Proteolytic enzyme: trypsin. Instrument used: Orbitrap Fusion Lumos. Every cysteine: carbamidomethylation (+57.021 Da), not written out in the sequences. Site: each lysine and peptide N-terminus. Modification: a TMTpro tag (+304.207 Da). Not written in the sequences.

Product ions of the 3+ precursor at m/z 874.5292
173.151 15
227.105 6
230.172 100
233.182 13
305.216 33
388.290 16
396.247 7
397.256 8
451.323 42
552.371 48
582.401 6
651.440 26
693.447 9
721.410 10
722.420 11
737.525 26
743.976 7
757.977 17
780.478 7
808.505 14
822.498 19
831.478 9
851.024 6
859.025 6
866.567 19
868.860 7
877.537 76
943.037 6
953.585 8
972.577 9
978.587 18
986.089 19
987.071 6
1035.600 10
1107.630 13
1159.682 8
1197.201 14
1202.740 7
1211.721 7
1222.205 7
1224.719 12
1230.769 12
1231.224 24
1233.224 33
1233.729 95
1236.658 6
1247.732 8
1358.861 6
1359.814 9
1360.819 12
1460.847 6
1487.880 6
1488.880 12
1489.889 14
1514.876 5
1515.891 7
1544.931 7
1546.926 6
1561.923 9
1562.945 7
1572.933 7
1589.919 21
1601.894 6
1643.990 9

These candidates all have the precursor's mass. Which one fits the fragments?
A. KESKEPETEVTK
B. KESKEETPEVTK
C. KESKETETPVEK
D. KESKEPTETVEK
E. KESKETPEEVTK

Choice B (KESKEETPEVTK).

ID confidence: 0.99
Annotation: 451.323 is y(1) +K | 552.371 is y(2) +T | 651.440 is y(3) +V | 780.478 is y(4) +E | 877.537 is y(5) +P | 978.587 is y(6) +T | 1107.630 is y(7) +E | 1236.658 is y(8) +E | 943.037 is y(11)++ +ESK | 737.525 is b(1) +K | 866.567 is b(2) +E | 953.585 is b(3) +S | 693.447 is b(4)++ +K | 757.977 is b(5)++ +E | 1643.990 is b(6) +E | 822.498 is b(6)++ | 1035.600 is b(10)++ | 868.860 is p-NH3+++ | 305.216 is whole tag